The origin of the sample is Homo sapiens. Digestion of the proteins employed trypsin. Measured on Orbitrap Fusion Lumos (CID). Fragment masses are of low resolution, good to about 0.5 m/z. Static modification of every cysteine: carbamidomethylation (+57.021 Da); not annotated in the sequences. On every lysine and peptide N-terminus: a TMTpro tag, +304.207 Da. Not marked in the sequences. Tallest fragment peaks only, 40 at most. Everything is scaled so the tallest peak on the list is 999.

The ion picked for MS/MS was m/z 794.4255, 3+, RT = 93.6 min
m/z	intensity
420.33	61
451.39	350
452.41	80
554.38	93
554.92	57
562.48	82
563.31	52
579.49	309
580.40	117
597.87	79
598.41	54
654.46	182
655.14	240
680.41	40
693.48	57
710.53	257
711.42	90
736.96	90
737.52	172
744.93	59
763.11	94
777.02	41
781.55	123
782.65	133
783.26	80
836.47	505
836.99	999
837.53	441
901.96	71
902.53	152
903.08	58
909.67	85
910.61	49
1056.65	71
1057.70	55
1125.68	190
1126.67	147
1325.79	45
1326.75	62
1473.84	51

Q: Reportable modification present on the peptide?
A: None to report.

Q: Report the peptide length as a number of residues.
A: 16 residues.

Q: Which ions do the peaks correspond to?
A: 420.33 (b_1); 451.39 (y_1); 452.41 (y_1+i); 554.38 (b_8-H2O²⁺); 562.48 (y_2-NH3); 579.49 (y_2); 580.40 (y_2+i); 597.87 (b_9-H2O²⁺); 654.46 (b_10-H2O²⁺); 680.41 (b_3); 693.48 (y_3-NH3); 710.53 (y_3); 711.42 (y_3+i); 736.96 (b_11²⁺); 781.55 (y_4); 836.47 (b_13²⁺); 901.96 (b_14²⁺); 909.67 (y_5); 910.61 (y_5+i); 1056.65 (y_6); 1057.70 (y_6+i); 1125.68 (b_8); 1126.67 (b_8+i); 1325.79 (b_10)

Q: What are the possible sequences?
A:
1. DPYSGSTISLFQAMQK, 99%

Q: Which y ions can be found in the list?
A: y1, y2, y3, y4, y5 and y6.

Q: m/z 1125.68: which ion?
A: m/z: 1125.68 | Ion: b_8 | Description: the first 8 residues (DPYSGSTI), charge 1+